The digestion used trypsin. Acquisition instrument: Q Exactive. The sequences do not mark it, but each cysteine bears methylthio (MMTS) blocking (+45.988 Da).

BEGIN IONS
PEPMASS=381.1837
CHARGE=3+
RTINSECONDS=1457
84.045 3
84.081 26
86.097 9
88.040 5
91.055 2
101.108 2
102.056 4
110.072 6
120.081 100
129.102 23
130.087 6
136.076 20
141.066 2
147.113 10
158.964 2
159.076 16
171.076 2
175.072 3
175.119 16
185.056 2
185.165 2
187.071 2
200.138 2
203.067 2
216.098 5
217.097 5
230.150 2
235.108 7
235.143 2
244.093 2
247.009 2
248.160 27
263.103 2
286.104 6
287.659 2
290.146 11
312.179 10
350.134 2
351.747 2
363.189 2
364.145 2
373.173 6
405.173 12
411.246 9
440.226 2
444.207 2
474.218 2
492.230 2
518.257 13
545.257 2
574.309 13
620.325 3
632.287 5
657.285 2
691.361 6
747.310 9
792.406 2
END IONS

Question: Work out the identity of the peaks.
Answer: y(1) at 147.113 | y(2) at 248.160 | y(3) at 363.189 | y(4) at 492.230 | y(5) at 620.325 | y(6) at 691.361 | y(7) at 792.406 | y(8)(2+) at 440.226 | b(2) at 263.103 | b(3) at 350.134 | y(1)-H2O at 129.102 | y(1)-NH3 at 130.087 | y(2)-H2O at 230.150 | y(4)-H2O at 474.218 | a(2) at 235.108 | int(KED) at 373.173 | int(AKED) at 444.207 | imm. E-H2O at 84.045 | imm. K-NH3 at 84.081 | imm. D at 88.040 | imm. K at 101.108 | imm. E at 102.056 | imm. F at 120.081

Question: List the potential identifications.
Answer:
1) FDSTAKEDTK [0.99]

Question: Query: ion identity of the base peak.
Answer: What appears at m/z 120.081 is imm. F, namely the immonium ion of phenylalanine.

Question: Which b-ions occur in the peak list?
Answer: b2 and b3.

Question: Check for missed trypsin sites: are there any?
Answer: Missed cleavages: 1; C-terminal to K6.